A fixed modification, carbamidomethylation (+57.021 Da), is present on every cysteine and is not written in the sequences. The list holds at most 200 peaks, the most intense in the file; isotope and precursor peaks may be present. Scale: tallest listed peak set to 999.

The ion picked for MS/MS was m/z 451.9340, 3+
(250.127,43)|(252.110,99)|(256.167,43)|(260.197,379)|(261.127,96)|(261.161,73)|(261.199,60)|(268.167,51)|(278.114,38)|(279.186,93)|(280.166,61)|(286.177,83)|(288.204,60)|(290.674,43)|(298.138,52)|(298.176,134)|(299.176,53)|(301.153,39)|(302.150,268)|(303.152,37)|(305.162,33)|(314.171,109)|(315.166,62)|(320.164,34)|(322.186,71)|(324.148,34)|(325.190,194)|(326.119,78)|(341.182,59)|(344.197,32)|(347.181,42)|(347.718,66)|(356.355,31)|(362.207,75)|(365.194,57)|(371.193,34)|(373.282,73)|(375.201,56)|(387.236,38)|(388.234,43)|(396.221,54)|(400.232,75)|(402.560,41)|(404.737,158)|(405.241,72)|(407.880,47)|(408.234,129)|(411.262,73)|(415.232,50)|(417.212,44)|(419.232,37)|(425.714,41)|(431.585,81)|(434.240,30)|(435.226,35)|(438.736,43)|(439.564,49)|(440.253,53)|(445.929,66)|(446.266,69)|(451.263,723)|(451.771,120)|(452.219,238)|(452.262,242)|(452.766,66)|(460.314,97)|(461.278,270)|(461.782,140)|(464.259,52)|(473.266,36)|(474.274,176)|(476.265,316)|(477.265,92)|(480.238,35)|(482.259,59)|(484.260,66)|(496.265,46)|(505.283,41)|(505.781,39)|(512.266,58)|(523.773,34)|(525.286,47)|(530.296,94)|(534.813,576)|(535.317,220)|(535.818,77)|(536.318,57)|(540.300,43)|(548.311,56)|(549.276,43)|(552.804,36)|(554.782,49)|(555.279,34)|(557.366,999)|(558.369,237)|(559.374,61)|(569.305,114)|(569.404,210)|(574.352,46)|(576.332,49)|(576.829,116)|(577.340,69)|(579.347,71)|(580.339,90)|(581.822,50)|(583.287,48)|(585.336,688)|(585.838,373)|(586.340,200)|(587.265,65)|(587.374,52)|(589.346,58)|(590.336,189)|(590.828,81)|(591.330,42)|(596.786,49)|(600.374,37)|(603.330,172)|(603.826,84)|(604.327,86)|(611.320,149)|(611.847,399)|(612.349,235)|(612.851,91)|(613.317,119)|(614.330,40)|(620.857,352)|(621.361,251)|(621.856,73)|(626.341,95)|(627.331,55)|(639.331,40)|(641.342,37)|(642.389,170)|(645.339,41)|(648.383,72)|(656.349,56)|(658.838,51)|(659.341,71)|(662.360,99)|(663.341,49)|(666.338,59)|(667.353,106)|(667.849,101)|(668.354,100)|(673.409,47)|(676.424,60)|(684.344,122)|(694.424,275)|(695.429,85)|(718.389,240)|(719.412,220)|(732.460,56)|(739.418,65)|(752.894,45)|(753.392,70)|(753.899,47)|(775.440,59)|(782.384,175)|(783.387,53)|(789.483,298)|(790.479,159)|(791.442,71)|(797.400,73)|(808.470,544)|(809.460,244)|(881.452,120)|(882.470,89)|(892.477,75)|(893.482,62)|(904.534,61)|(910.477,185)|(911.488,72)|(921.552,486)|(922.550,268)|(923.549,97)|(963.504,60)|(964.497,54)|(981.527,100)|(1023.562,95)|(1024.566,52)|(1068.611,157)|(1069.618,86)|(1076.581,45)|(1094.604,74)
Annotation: 260.20 = y2, 373.28 = y3, 460.31 = y4, 557.37 = y5, 279.19 = y5++, 694.42 = y6, 347.72 = y6++, 808.47 = y7, 404.74 = y7++, 921.55 = y8, 461.28 = y8++, 1068.61 = y9, 534.81 = y9++, 585.34 = y10++, 620.86 = y11++, 286.18 = b3, 981.53 = b9, 1094.60 = b10, 676.42 = y6-H2O, 791.44 = y7-NH3, 396.22 = y7-NH3++, 904.53 = y8-NH3, 576.33 = y10-H2O++, 576.83 = y10-NH3++, 611.85 = y11-H2O++, 268.17 = b3-H2O, 415.23 = b4-H2O, 438.74 = b8-H2O++, 963.50 = b9-H2O, 482.26 = b9-H2O++, 1076.58 = b10-H2O, 445.93 = precursor-H2O+++, 446.27 = precursor-NH3+++, 252.11 = internal NH, 261.16 = internal FL, 280.17 = internal PSI-H2O, 298.18 = internal PSI, 344.20 = internal TFL-H2O, 362.21 = internal TFL, 365.19 = internal LNH, 375.20 = internal FLN, 411.26 = internal PSIL, 512.27 = internal FLNH, 261.20 = y2 iso1, 405.24 = y7++ iso1, 461.78 = y8++ iso1, 535.32 = y9++ iso1, 535.82 = y9++ iso2, 536.32 = y9++ iso3, 558.37 = y5 iso1, 559.37 = y5 iso2, 585.84 = y10++ iso1, 586.34 = y10++ iso2, 612.35 = y11-H2O++ iso1, 612.85 = y11-H2O++ iso2, 621.36 = y11++ iso1, 621.86 = y11++ iso2, 695.43 = y6 iso1, 922.55 = y8 iso1, 923.55 = y8 iso2, 1069.62 = y9 iso1
First choice: LATFLNHPSILK
Confidence: 99%
Mods: none
Chemical formula: C64H104N16O16
Calculated mass: 1352.7816 Da
Error: -1.1 ppm
Share of listed intensity explained: 48%
Backbone bonds with an ion: 10 of 11
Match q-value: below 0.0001
Protein's organism: Myxococcus xanthus
Observed mass: 1352.780 Da

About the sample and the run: The specimen is from Myxococcus xanthus DK 1622. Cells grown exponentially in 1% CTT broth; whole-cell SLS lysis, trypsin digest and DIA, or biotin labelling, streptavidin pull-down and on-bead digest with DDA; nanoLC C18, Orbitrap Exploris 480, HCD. Enzyme used for proteolysis: trypsin. Instrument used: Orbitrap Exploris 480. Fragmentation used: HCD.